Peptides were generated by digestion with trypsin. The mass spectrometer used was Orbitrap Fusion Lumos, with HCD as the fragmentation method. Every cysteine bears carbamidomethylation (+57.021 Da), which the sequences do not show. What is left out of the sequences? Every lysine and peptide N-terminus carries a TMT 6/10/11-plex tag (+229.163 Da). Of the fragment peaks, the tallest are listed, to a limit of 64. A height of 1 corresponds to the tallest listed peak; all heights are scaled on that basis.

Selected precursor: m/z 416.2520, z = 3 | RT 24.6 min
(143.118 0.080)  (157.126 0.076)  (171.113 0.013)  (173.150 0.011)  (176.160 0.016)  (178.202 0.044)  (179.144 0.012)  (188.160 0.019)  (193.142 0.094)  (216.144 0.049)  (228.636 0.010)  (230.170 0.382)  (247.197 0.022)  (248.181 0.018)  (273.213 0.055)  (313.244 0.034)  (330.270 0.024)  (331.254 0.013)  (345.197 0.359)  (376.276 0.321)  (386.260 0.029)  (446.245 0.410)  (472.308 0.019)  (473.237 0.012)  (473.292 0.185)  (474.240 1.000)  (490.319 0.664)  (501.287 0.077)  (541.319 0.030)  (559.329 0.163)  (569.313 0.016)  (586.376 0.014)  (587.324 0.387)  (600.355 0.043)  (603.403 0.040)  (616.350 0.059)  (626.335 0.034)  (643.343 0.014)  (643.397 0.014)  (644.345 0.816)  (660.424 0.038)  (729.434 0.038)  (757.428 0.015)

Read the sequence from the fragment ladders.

Precursor neutral mass is 1245.734 Da (m/z 416.2520, charge state 3+).

y fragments, read from the C-terminus, starting with one water and one proton (19.018):
y1 376.276: +357.258 = K(+229.16)
y2 490.319: +114.043 = N
y3 603.403: +113.084 = L/I
y4 660.424: +57.021 = G
Subtract the last y ion from the whole peptide (MH+): 586.32 = a stretch that the mass alone does not identify

From the N-terminus, the b series, with one proton (1.007) as its origin:
b1 345.197: +344.190 = D with the terminal +229.16
b2 474.240: +129.043 = E
b3 587.324: +113.084 = L/I
b4 644.345: +57.021 = G
b5 757.428: +113.083 = L/I
Difference between MH+ less water and the last b ion: 471.30 = a gap that could be K(+229.16) + N

The matching peptide is DELGLNK; 1245.733 Da is its calculated mass. These steps cannot tell L from I.

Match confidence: 99%
Explained peaks: internal-LG-CO at 143.118; internal-LG at 171.113; tag ion at 230.170; b1 at 345.197; y1 at 376.276; a2 at 446.245; y2-H2O at 472.308; y2-NH3 at 473.292; b2 at 474.240; y2 at 490.319; a3 at 559.329; b3-H2O at 569.313; y3-NH3 at 586.376; b3 at 587.324; y3 at 603.403; a4 at 616.350; b4-H2O at 626.335; y4-NH3 at 643.397; b4 at 644.345; y4 at 660.424; a5 at 729.434; b5 at 757.428